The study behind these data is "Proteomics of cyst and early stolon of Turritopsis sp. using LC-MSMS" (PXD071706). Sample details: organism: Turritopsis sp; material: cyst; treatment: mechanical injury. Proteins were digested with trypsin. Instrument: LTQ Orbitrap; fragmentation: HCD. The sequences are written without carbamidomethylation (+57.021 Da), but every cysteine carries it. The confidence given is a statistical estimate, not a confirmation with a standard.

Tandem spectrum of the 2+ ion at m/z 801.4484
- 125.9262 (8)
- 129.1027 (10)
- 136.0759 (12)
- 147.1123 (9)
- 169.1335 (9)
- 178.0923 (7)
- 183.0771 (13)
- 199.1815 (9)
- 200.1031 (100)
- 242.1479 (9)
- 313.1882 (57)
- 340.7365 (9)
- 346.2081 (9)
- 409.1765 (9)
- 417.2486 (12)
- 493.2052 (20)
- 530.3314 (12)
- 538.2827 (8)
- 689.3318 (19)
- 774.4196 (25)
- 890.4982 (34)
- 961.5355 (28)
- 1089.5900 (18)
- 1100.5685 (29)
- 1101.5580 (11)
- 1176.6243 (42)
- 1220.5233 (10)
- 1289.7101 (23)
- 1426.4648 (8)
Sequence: AQILSQASSSVLAQAK
How sure: almost certain
Modified residues: none
Matched intensity: 65%
Cleavages seen: 10 of 15
Order not fixed by the main ion series: A1-Q2, S8-V11, Q14-A15
Peak assignments: 147.1123 y_1, 346.2081 y_3, 417.2486 y_4, 530.3314 y_5, 890.4982 y_9, 961.5355 y_10, 1089.5900 y_11, 1176.6243 y_12, 1289.7101 y_13, 200.1031 b_2, 313.1882 b_3, 129.1027 y_1-18, 183.0771 b_2-17